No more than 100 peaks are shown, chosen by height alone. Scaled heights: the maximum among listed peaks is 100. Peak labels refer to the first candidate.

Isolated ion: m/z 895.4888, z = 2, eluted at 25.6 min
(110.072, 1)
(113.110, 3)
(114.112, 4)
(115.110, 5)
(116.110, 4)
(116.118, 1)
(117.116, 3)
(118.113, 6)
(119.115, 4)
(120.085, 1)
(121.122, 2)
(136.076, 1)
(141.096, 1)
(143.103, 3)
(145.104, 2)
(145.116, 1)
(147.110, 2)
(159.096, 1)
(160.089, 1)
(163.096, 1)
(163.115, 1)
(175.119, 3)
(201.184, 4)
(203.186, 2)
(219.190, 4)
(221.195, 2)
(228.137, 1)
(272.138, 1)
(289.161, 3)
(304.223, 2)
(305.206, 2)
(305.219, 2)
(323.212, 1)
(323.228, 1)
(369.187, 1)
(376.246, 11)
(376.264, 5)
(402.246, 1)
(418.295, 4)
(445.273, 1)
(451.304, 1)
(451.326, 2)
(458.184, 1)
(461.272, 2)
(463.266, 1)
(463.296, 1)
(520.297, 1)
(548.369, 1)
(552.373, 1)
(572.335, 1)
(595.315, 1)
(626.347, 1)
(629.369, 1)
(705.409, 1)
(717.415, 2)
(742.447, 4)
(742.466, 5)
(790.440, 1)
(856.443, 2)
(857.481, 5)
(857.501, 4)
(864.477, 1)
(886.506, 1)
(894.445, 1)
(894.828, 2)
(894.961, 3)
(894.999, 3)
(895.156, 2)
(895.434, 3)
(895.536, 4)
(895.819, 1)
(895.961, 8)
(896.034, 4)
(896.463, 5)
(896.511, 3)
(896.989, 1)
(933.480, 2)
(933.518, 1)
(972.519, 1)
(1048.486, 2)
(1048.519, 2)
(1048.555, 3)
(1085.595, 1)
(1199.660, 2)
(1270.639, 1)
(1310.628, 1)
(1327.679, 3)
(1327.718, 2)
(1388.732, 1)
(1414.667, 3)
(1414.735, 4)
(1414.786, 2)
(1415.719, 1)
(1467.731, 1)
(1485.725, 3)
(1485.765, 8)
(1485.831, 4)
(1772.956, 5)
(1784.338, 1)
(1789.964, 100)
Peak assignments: y1 +R (175.119), y2 +N (289.161), y3 +I (402.246), y5 +NL (629.369), y6 +L (742.466), y7 +D (857.481), y8 +D (972.519), y9 +L (1085.595), y10 +N (1199.660), y12 +GA (1327.679), y13 +S (1414.735), b1 +[iTRAQ8plex]-A (376.246), b3 +SG (520.297), b7 (933.480), b8 +D (1048.519), b11 +LNL (1388.732), y2-NH3 (272.138), b2-H2O (445.273), p (1789.964), tag reporter (113.110), tag reporter (114.112), tag reporter (115.110), tag reporter (116.110), tag reporter (116.118), tag reporter (117.116), tag reporter (118.113), tag reporter (119.115), tag reporter (121.122)
Candidates, best first:
#1 [iTRAQ8plex]-ASGANLDDLNLINR (near certain, 99%)
Mods: an iTRAQ 8-plex tag on the N-terminus; Molecular formula: C68[13C]7H128N23[15N]O26; Monoisotopic mass: 1788.9637 Da; Intensity explained: 52%; Stretches of unproven order: N10-L11

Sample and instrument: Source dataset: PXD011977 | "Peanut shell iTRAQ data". Biological source: Arachis hypogaea. Experimental condition: run type: fraction series; material: shell; extract: high-pH reversed-phase peptide fraction; itraq channels: mixed treatment conditions. Digested with trypsin. The peptides were measured on TripleTOF 5600.